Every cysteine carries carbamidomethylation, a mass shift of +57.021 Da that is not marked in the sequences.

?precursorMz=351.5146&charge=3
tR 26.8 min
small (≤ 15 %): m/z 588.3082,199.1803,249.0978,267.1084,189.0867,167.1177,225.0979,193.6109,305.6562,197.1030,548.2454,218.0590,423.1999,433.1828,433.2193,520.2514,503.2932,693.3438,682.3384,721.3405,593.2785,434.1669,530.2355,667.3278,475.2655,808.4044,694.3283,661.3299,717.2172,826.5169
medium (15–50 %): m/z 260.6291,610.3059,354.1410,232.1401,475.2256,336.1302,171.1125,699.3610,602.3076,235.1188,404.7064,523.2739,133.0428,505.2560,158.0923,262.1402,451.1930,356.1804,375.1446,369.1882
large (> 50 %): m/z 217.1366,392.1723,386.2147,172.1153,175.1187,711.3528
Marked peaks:
217.1366 → a2
386.2147 → y3
175.1187 → y1
711.3528 → y6
610.3059 → y5
235.1188 → int. HP
404.7064 → y7^2
523.2739 → y4
158.0923 → y1-NH3
262.1402 → y4^2
356.1804 → y6^2
369.1882 → y3-NH3
189.0867 → int. TS
225.0979 → int. SH
193.6109 → y3^2
305.6562 → y5^2
197.1030 → int. SH-CO
423.1999 → int. PTSH
520.2514 → int. PTSHP
693.3438 → y6-H2O
593.2785 → y5-NH3
667.3278 → b6
808.4044 → y7
694.3283 → y6-NH3
Call: MLPTSHPNR
Estimated confidence: 0.99
Lower-ranked matches: -
Modifications: none | Theoretical neutral mass: 1051.5233 Da | Error: -1.3 ppm | Cleavages seen: 6 of 8 | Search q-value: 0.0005 | Termini: one end was not made by the enzyme

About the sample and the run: Organisms in this study: Homo sapiens and Mus musculus. Digestion: trypsin. Data were collected on Orbitrap Exploris 480.